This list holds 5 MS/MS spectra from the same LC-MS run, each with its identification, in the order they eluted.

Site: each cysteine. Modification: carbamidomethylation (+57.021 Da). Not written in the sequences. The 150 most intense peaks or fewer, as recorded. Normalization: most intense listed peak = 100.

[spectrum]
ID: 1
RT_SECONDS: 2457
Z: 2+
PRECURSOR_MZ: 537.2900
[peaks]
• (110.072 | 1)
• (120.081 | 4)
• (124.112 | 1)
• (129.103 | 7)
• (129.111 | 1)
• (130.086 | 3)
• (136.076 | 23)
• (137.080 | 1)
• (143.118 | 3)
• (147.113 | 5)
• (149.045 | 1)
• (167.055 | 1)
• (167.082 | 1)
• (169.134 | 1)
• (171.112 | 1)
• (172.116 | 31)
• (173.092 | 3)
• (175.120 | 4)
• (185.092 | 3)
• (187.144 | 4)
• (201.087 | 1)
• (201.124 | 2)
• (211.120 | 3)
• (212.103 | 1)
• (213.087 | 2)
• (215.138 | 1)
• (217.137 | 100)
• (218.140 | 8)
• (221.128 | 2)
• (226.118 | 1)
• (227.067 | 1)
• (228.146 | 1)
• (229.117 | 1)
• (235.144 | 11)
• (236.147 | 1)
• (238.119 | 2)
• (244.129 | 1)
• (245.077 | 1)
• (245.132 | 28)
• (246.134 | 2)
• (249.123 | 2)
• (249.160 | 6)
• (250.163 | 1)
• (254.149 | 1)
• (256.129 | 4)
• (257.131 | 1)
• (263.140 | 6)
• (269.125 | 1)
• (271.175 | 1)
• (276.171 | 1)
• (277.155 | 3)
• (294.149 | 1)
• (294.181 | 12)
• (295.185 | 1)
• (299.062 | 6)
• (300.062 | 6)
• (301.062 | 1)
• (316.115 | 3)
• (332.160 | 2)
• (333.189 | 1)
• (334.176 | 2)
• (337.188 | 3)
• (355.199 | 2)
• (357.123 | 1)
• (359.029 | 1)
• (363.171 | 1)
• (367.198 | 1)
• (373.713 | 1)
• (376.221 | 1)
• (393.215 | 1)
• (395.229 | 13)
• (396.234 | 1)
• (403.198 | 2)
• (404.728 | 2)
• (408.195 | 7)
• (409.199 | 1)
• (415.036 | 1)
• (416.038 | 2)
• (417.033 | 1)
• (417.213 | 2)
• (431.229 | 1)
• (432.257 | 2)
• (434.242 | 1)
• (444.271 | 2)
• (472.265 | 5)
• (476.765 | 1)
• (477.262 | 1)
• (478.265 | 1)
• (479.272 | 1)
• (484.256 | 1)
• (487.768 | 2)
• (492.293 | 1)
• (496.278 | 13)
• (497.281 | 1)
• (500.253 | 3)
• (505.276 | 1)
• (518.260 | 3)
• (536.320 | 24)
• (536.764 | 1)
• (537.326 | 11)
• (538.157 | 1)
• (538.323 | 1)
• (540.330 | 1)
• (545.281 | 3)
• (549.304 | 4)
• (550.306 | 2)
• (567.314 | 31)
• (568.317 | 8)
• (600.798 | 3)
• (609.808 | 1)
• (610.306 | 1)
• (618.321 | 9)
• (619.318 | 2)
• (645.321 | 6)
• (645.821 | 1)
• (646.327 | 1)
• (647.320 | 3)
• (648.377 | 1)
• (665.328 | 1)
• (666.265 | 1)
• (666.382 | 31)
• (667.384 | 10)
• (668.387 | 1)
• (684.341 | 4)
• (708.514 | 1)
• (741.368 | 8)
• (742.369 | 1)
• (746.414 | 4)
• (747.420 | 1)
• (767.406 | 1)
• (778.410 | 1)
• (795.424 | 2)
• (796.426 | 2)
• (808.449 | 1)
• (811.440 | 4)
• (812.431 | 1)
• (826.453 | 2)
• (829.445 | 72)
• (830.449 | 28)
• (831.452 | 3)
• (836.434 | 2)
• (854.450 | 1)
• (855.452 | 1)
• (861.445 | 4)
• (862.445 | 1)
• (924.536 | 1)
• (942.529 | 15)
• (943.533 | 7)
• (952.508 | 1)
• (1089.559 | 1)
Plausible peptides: {"MLYVATTFK": "99%"}
Formula: C51H80N10O13S; Error: +2.6 ppm
Peaks accounted for:
  147.113 y1
  294.181 y2
  395.229 y3
  496.278 y4
  567.314 y5
  666.382 y6
  829.445 y7
  942.529 y8
  245.132 b2
  408.195 b3
  129.103 y1-H2O
  130.086 y1-NH3
  276.171 y2-H2O
  277.155 y2-NH3
  478.265 y4-H2O
  549.304 y5-H2O
  648.377 y6-H2O
  811.440 y7-H2O
  217.137 a2
  143.118 internal-VA-CO
  171.112 internal-VA
  173.092 internal-AT
  221.128 internal-TF-CO
  235.144 internal-YV-CO
  249.123 internal-TF
  263.140 internal-YV
  334.176 internal-YVA
  376.221 internal-LYV
  120.081 Imm-F
  136.076 Imm-Y
  137.080 Imm-Y iso1
  218.140 a2 iso1
  236.147 internal-YV-CO iso1
  246.134 b2 iso1
  295.185 y2 iso1
  396.234 y3 iso1
  409.199 b3 iso1
  497.281 y4 iso1
  550.306 y5-H2O iso1
  568.317 y5 iso1
  667.384 y6 iso1
  668.387 y6 iso2
  830.449 y7 iso1
  831.452 y7 iso2
  943.533 y8 iso1

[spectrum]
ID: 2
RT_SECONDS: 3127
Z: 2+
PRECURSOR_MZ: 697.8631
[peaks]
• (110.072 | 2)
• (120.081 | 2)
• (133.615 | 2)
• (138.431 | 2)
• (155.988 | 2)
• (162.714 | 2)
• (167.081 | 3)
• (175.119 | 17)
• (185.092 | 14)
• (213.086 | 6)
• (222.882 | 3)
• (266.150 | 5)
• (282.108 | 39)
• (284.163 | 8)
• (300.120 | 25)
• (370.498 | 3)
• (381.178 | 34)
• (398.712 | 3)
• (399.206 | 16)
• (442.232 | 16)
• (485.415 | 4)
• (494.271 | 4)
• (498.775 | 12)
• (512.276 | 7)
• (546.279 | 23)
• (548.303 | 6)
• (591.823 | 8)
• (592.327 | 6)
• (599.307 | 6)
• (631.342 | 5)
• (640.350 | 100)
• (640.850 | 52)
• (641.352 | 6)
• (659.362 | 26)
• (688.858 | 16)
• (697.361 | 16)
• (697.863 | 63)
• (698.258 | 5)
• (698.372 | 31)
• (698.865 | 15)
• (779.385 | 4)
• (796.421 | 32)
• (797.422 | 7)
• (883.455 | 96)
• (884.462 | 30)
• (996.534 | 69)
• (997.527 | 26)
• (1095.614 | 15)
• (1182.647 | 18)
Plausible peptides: {"DPSVISHLFSHR": "99%"}
Formula: C62H95N19O18; Error: +1.0 ppm
Peaks accounted for:
  175.119 y1
  399.206 y3
  546.279 y4
  659.362 y5
  796.421 y6
  398.712 y6(2+)
  883.455 y7
  442.232 y7(2+)
  498.775 y8(2+)
  1095.614 y9
  548.303 y9(2+)
  1182.647 y10
  591.823 y10(2+)
  640.350 y11(2+)
  213.086 b2
  300.120 b3
  512.276 b5
  599.307 b6
  996.534 b9
  779.385 y6-NH3
  631.342 y11-H2O(2+)
  282.108 b3-H2O
  381.178 b4-H2O
  494.271 b5-H2O
  185.092 a2
  688.858 parent-H2O(2+)
  697.863 parent(2+)
  266.150 internal-PSV-H2O
  284.163 internal-PSV
  110.072 Imm-H
  120.081 Imm-F
  592.327 y10(2+) iso1
  640.850 y11(2+) iso1
  641.352 y11(2+) iso2
  797.422 y6 iso1
  884.462 y7 iso1

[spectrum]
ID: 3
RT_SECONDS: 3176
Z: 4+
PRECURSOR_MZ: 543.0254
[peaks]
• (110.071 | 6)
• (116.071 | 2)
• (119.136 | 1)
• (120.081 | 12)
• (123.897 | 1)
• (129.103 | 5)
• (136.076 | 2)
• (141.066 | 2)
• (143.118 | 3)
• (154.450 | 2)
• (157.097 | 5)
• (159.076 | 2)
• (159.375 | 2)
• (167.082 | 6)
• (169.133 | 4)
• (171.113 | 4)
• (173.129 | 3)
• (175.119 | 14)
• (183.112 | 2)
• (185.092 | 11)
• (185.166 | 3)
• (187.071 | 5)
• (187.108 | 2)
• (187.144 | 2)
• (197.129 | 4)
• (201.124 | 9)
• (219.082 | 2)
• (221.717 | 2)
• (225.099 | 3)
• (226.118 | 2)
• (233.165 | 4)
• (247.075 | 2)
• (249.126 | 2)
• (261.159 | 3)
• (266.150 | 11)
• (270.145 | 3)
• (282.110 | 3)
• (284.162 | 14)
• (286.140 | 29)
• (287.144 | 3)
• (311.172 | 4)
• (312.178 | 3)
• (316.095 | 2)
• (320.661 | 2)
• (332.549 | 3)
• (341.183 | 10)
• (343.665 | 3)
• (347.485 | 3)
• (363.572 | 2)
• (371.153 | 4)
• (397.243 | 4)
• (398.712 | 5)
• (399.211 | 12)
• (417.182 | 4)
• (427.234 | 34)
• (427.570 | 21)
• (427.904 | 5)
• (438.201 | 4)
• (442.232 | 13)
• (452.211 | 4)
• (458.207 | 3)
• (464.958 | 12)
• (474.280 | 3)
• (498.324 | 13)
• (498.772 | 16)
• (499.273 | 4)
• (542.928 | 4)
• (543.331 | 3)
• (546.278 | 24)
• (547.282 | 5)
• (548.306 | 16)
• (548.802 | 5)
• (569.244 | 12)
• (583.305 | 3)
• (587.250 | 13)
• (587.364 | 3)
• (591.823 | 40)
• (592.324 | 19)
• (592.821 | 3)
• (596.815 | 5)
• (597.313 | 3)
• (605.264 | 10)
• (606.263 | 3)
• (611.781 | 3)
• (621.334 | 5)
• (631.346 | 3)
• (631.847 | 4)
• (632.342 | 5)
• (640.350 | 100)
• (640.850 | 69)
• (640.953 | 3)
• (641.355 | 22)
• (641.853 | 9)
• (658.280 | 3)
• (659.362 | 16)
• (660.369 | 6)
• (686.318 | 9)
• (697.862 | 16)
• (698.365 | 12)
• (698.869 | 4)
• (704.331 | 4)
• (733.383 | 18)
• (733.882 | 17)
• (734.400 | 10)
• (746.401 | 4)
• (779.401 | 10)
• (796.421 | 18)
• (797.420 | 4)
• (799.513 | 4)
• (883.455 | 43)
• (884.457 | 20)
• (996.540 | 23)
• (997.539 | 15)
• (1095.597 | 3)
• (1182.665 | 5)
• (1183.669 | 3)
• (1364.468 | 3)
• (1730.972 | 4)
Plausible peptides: {"LGDMSTVADPSVISHLFSHR": "99%"}
Formula: C94H149N27O30S; Error: +1.9 ppm
Peaks accounted for:
  175.119 y1
  399.211 y3
  546.278 y4
  659.362 y5
  796.421 y6
  398.712 y6(2+)
  883.455 y7
  442.232 y7(2+)
  996.540 y8
  498.772 y8(2+)
  1095.597 y9
  548.306 y9(2+)
  591.823 y10(2+)
  640.350 y11(2+)
  427.234 y11(3+)
  697.862 y12(2+)
  733.383 y13(2+)
  171.113 b2
  286.140 b3
  417.182 b4
  605.264 b6
  704.331 b7
  779.401 y6-NH3
  583.305 y10-NH3(2+)
  631.346 y11-H2O(2+)
  587.250 b6-H2O
  686.318 b7-H2O
  143.118 a2
  157.097 internal-PS-CO
  159.076 internal-AD-CO
  167.082 internal-PS-H2O
  173.129 internal-TV-CO
  183.112 internal-TV-H2O
  185.092 internal-PS
  187.071 internal-AD
  187.108 internal-SV
  201.124 internal-TV
  219.082 internal-MS
  225.099 internal-SH
  233.165 internal-LF-CO
  247.075 internal-DM
  261.159 internal-LF
  266.150 internal-PSV-H2O
  284.162 internal-PSV
  397.243 internal-PSVI
  621.334 internal-PSVISH
  110.071 Imm-H
  120.081 Imm-F
  287.144 b3 iso1
  427.570 y11(3+) iso1
  427.904 y11(3+) iso2
  499.273 y8(2+) iso1
  547.282 y4 iso1
  592.324 y10(2+) iso1
  592.821 y10(2+) iso2
  606.263 b6 iso1
  631.847 y11-H2O(2+) iso1
  640.850 y11(2+) iso1
  641.355 y11(2+) iso2
  641.853 y11(2+) iso3
  660.369 y5 iso1
  698.365 y12(2+) iso1
  698.869 y12(2+) iso2
  733.882 y13(2+) iso1
  797.420 y6 iso1
  884.457 y7 iso1
  997.539 y8 iso1

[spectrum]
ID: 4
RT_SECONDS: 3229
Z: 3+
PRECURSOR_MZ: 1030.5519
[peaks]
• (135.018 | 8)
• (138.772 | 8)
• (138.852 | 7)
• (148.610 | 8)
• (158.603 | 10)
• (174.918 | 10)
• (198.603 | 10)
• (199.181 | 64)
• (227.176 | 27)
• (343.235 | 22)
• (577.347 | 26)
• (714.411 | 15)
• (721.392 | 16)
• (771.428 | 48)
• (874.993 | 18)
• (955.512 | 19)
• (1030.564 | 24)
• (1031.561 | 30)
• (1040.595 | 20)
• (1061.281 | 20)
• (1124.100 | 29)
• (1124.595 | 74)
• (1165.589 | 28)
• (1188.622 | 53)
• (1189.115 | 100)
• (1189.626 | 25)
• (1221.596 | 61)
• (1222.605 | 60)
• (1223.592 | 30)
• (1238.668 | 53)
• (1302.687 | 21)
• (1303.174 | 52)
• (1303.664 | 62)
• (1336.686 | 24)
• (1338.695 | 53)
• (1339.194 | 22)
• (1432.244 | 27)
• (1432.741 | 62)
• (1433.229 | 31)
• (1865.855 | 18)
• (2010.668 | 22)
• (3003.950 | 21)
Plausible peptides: {"LLSTAEVESALVEHEAVAEAAVVGHPHPVK": "90%"}
Formula: C137H221N37O44; Error: +4.7 ppm
Peaks accounted for:
  343.235 y3
  577.347 y5
  771.428 y7
  1040.595 y10
  1124.100 y22(2+)
  1302.687 y25(2+)
  1432.244 y28(2+)
  227.176 b2
  714.411 b7
  1188.622 b24(2+)
  199.181 a2
  1124.595 y22(2+) iso1
  1189.115 b24(2+) iso1
  1189.626 b24(2+) iso2
  1432.741 y28(2+) iso1

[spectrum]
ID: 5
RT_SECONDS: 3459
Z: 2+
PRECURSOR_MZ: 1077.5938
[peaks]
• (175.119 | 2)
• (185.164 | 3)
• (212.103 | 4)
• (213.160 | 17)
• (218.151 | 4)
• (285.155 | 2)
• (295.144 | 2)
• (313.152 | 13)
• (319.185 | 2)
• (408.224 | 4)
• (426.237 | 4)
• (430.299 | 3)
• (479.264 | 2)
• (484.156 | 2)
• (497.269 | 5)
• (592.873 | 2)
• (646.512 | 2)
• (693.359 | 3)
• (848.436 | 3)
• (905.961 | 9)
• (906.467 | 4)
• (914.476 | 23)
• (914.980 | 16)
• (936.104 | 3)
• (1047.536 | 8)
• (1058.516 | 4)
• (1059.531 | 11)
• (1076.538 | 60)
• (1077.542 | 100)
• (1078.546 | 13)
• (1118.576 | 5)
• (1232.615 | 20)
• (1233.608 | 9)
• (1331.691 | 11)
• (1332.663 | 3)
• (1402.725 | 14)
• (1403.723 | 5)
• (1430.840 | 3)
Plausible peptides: {"LVIPNTLAVNAAQDSTDLVAK isolated at M+1": "90%"}
Formula: C94H161N25O32
Peaks accounted for:
  218.151 y2
  430.299 y4
  848.436 y8
  1047.536 y10
  1118.576 y11
  1232.615 y12
  1331.691 y13
  1402.725 y14
  914.476 y18(2+)
  213.160 b2
  693.359 y14-NH3(2+)
  905.961 y18-NH3(2+)
  185.164 a2
  212.103 internal-PN
  285.155 internal-AVN
  313.152 internal-PNT
  426.237 internal-IPNT
  906.467 y18-NH3(2+) iso1
  914.980 y18(2+) iso1
  1233.608 y12 iso1
  1403.723 y14 iso1

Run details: The sample derives from Homo sapiens. MS2 fragmentation method: HCD.